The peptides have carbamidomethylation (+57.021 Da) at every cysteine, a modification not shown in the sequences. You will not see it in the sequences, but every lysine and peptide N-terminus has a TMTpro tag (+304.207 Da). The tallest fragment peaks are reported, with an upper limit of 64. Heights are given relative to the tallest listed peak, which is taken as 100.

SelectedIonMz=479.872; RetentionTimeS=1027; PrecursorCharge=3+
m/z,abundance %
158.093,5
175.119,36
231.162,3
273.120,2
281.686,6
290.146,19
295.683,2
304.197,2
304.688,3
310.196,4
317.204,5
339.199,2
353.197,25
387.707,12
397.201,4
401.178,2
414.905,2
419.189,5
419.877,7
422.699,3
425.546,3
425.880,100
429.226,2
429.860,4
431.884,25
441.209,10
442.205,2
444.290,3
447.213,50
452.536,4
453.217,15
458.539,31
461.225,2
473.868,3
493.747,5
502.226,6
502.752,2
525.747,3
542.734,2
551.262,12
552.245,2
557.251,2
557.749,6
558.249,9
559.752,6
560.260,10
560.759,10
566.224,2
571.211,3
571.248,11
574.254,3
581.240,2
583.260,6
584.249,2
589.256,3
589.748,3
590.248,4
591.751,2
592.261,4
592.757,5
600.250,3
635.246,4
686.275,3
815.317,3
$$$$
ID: REDS(+79.97)M(+15.99)EDR
Probability correct: 0.99
Theoretical neutral mass: 1436.5928 Da
Matched intensity: 41%
Backbone bonds with an ion: 7 of 7
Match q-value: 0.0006
Observed mass: 1436.594 Da
Order not shown by the fragments: none
Labelled peaks:
175.119 y1
290.146 y2
419.189 y3
566.224 y4
231.162 b1^2
295.683 b2^2
353.197 b3^2
158.093 y1-17
273.120 y2-17
401.178 y3-18
502.226 y4-64
635.246 y5-98
387.707 b4-98^2
461.225 b5-98^2
525.747 b6-98^2
583.260 b7-98^2
447.213 p-98^3
458.539 p-64^3
473.868 p-18^3

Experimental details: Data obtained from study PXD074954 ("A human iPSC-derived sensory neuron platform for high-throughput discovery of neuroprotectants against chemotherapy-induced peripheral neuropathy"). Organism(s): Homo sapiens. Recorded for this sample: run type: fraction series; extract: Fe-NTA phosphopeptide enrichment; fraction: 17. Proteolysis: trypsin. Tandem mass spectra were obtained on Orbitrap Ascend by means of HCD fragmentation.